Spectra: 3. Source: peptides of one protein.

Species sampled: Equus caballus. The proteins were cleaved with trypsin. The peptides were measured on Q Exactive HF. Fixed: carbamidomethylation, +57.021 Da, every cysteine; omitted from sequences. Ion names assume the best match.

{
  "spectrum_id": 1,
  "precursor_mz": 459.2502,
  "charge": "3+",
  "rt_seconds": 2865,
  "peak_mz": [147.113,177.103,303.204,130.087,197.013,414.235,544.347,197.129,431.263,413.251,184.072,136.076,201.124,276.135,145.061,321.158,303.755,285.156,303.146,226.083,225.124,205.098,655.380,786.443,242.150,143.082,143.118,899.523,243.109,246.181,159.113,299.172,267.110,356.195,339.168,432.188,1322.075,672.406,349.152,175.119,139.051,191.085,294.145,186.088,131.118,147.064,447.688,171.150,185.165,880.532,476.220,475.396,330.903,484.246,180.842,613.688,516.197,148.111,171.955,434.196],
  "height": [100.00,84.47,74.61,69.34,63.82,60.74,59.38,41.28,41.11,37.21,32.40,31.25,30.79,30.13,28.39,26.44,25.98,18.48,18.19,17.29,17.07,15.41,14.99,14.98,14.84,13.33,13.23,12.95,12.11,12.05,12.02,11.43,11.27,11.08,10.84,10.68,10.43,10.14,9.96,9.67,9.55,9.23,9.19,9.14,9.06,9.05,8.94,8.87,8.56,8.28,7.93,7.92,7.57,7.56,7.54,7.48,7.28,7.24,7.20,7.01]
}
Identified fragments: 130.09 is y1-17, 145.06 is b2, 147.11 is y1, 177.10 is GF-28 internal, 184.07 is b3-18, 186.09 is QG internal, 205.10 is GF internal, 242.15 is QL internal, 243.11 is NQ internal, 246.18 is y2, 276.14 is FQ internal, 285.16 is QGV internal, 299.17 is LQG internal, 303.20 is y3, 321.16 is a4, 349.15 is b4, 356.20 is QLN internal, 413.25 is y4-18, 414.24 is y4-17, 431.26 is y4, 544.35 is y5, 655.38 is y6-17, 672.41 is y6, 786.44 is y7
Putative peptide: GSGFQLNQLQGVK - 0.99

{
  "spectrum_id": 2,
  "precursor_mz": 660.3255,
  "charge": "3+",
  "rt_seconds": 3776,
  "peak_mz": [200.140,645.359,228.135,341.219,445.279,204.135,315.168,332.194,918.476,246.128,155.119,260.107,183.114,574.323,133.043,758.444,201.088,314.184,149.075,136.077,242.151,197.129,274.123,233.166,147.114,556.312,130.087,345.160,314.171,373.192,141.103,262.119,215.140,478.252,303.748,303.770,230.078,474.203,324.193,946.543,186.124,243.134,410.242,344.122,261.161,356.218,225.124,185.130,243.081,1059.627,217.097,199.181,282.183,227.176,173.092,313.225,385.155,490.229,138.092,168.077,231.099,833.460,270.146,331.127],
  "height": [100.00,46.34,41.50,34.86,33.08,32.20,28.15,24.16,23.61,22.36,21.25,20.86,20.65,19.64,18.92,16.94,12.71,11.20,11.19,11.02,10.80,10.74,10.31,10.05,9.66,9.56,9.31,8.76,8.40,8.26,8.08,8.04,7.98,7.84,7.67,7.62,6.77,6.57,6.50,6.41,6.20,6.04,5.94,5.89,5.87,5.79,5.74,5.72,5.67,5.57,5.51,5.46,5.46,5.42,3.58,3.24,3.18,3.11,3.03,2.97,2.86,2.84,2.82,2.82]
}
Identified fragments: 130.09 is y1-17, 133.04 is C(cam) immonium, 147.11 is y1, 173.09 is AE-28 internal, 185.13 is LA internal, 186.12 is y2-18, 199.18 is LL-28 internal, 200.14 is a2, 201.09 is AE internal, 204.14 is y2, 215.14 is EL-28 internal, 225.12 is EL-18 internal, 227.18 is LL internal, 228.14 is b2, 230.08 is ND internal, 231.10 is TE internal, 233.17 is LF-28 internal, 242.15 is LQ internal, 243.13 is EL internal, 246.13 is CL-28 internal, 261.16 is LF internal, 262.12 is FN internal, 274.12 is CL internal, 313.23 is a3, 314.17 is LAE internal, 314.18 is y3-18, 315.17 is y3-17, 324.19 is b3-17, 331.13 is DNT internal, 332.19 is y3, 341.22 is b3, 344.12 is NDN internal, 345.16 is CLA internal, 445.28 is y4, 474.20 is ECLA internal, 490.23 is LFND internal, 556.31 is y5-18, 574.32 is y5, 645.36 is y6, 758.44 is y7, 918.48 is y8
Putative peptide: NLLFNDNTECLAELQGK - 0.99

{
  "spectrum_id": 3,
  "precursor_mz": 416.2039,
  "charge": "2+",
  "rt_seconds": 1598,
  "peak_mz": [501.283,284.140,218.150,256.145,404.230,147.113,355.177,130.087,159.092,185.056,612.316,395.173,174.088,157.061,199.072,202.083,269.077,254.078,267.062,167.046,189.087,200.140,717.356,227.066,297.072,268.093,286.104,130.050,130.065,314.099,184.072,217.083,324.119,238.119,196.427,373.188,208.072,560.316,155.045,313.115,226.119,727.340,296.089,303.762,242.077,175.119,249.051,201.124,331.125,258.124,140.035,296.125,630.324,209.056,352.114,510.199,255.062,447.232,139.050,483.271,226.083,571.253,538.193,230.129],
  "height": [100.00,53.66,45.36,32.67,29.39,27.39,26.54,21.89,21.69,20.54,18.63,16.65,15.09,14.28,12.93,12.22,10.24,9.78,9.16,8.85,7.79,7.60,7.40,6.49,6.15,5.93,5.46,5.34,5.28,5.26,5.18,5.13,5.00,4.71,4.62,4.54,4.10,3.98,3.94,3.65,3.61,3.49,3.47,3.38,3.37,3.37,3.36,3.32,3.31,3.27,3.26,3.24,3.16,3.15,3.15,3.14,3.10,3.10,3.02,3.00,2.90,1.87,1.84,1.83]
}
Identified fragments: 130.09 is y1-17, 147.11 is y1, 159.09 is W immonium, 174.09 is a2, 184.07 is b2-18, 185.06 is b2-17, 189.09 is SE-28 internal, 199.07 is SE-18 internal, 200.14 is y2-18, 201.12 is y2-17, 202.08 is b2, 217.08 is SE internal, 218.15 is y2, 230.13 is WA-28 internal, 256.15 is PW-28 internal, 258.12 is WA internal, 284.14 is PW internal, 313.12 is b3-18, 314.10 is b3-17, 331.13 is b3, 355.18 is PWA internal, 404.23 is y3, 483.27 is y4-18, 501.28 is y4, 612.32 is y5-18, 630.32 is y5, 717.36 is y6
Putative peptide: NSEPWAK - 0.99

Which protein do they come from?
Lactotransferrin (LTF, O77811).

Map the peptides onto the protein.
GSGFQLNQLQGVK (107-119), NSEPWAK (562-568), NLLFNDNTECLAELQGK (644-660).

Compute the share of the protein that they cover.
They cover 5% of the protein, 37 of its 695 residues.